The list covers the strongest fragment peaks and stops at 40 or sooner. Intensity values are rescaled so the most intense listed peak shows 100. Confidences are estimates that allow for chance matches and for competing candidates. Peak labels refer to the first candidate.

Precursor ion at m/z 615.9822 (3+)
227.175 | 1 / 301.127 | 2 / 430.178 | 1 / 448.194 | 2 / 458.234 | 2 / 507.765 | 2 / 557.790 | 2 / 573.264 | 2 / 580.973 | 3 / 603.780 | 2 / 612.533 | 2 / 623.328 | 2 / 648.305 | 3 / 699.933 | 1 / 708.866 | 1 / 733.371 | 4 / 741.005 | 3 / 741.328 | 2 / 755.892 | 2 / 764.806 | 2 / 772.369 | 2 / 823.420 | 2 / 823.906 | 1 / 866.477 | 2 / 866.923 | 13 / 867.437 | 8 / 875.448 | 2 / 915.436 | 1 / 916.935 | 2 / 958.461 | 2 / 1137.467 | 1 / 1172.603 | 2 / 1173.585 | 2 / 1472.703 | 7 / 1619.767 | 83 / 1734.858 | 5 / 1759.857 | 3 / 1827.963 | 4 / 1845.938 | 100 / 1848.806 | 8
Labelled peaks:
733.371: y5+
1472.703: y11+
1619.767: y12+
866.923: y13++
227.175: b2+
1845.938: prec+
301.127: int(YH)
448.194: int(FYH)
Best candidate: ILFYHPNEVEKNEK[+86.0368]
ID confidence: 25%
Could also be: ILFYHPNEVEK[+86.0368]NEK [10%]
The peaks do not settle the modification site.

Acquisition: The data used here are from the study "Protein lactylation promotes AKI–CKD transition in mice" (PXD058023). Taxonomy: Mus musculus. Sample details: material: kidney. The peptides come from proteins digested with trypsin. Instrument for these spectra: timsTOF Pro. Charge deconvolution was applied to those fragments whose charge was readable.